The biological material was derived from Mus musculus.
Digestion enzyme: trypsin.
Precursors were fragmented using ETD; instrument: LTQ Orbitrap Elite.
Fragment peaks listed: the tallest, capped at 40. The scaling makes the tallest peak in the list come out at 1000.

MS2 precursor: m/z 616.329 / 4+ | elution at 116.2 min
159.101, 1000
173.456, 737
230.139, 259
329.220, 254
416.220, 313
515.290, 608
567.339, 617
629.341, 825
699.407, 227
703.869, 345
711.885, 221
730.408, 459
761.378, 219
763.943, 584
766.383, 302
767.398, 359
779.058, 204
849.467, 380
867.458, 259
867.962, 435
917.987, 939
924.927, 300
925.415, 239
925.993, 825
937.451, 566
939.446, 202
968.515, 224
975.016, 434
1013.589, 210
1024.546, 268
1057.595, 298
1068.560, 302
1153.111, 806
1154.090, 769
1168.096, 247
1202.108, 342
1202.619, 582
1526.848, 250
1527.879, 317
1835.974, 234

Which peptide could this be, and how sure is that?
LTPAQTTLVDRLAENGHNVWAR
Estimated probability: 0.99

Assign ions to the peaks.
z1 = 159.101, z2 = 230.139, c3 = 329.220, z3 = 416.220, z4 = 515.290, c13^2+ = 699.407, z12^2+ = 703.869, c7 = 730.408, z13^2+ = 761.378, c14^2+ = 763.943, z6 = 766.383, z6+1 = 767.398, c16^2+ = 849.467, z15^2+ = 867.458, z15^2+ M+1 = 867.962, c17^2+ = 917.987, z8 = 937.451, z17^2+ = 968.515, c18^2+ = 975.016, c19^2+ = 1024.546, c10 = 1057.595, c21^2+ = 1153.111, c14 = 1526.848

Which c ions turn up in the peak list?
c3, c7, c10, c13, c14, c16, c17, c18, c19 and c21.

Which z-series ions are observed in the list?
z1, z2, z3, z4, z6, z8, z12, z13, z15 and z17.

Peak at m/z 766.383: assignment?
m/z 766.383 is identified as z6, representing the last 6 residues (HNVWAR), charge 1+.